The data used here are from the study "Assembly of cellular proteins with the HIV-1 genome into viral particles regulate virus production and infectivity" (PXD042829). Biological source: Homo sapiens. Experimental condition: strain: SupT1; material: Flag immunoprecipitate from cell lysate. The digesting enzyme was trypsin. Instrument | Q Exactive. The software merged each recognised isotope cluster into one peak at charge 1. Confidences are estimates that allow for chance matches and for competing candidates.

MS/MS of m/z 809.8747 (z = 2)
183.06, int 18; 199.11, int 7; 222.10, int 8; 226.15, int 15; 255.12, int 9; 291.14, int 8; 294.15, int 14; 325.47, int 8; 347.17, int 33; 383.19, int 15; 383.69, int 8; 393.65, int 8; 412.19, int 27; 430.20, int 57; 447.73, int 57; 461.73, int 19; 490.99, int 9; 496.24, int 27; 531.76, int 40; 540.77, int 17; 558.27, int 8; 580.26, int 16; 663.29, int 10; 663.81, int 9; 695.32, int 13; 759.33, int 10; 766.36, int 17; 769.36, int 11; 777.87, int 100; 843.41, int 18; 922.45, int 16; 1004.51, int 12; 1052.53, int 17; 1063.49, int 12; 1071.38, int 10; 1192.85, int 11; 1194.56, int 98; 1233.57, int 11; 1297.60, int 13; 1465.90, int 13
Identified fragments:
precursor-CH4SO(2+) 777.87
b_13 1194.56
b_4 430.20
b_12-H2O(2+) 531.76
b_11-H2O(2+) 496.24
b_9(2+) 412.19
b_10(2+) 461.73
b_12(2+) 540.77
b_8 766.36
b_10 922.45
y_2 294.15
b_7 695.32
b_12-NH3 1063.49
b_14(2+) 663.29
b_6 558.27
b_8(2+) 383.69
Peptide: SRADAGHAGVSANMM[+15.9949]K
Confidence: 95%
Modifications: oxidation on M15
Molecular formula: C63H107N23O23S2
Calculated monoisotopic mass: 1617.7352 Da
Error: -0.2 ppm
Intensity explained: 58%
Bonds covered: 9 of 15
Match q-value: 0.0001
Source protein: Spindlin-1 (SPIN1, Q9Y657)
Protein positions: 13-28
Organism: Homo sapiens
Measured neutral mass: 1617.735 Da
Order taken from the database: S1-D4, A5-G6, S11-A12, M15-K16